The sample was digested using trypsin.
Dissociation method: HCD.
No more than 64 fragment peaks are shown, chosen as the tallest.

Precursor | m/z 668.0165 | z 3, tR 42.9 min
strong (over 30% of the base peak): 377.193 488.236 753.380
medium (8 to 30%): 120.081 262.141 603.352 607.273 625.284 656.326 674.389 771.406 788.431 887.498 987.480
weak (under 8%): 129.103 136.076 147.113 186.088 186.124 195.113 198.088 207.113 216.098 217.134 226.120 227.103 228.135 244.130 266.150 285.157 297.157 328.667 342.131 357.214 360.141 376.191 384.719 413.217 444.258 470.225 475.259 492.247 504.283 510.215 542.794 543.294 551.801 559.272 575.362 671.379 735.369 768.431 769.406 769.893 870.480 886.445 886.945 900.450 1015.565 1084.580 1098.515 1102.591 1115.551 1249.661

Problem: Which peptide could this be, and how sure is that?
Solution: KDLFVANVQSFPPAPEDK
Reliability: 99%

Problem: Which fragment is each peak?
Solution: 120.081 = immonium F; 129.103 = y1-18; 147.113 = y1; 186.088 = int. AN; 195.113 = int. PP; 198.088 = int. QS-18; 216.098 = int. QS; 226.120 = b2-18; 227.103 = b2-17; 228.135 = int. VQ; 244.130 = b2; 262.141 = y2; 266.150 = int. PPA; 285.157 = int. VAN; 328.667 = y6(2+); 342.131 = int. PED; 357.214 = b3; 376.191 = int. DLF; 377.193 = y7(2+); 413.217 = int. ANVQ; 444.258 = b8(2+); 470.225 = y4-18; 475.259 = int. DLFV; 488.236 = y4; 492.247 = int. PPAPE; 504.283 = b4; 542.794 = b10-18(2+); 543.294 = b10-18(2+) M+1; 551.801 = b10(2+); 559.272 = y5; 603.352 = b5; 607.273 = int. PPAPED; 656.326 = y6; 674.389 = b6; 735.369 = y7-18; 753.380 = y7; 771.406 = b7-17; 788.431 = b7; 870.480 = b8-17; 887.498 = b8; 900.450 = y8; 987.480 = y9; 1015.565 = b9; 1084.580 = b10-18; 1098.515 = y10-17; 1102.591 = b10; 1249.661 = b11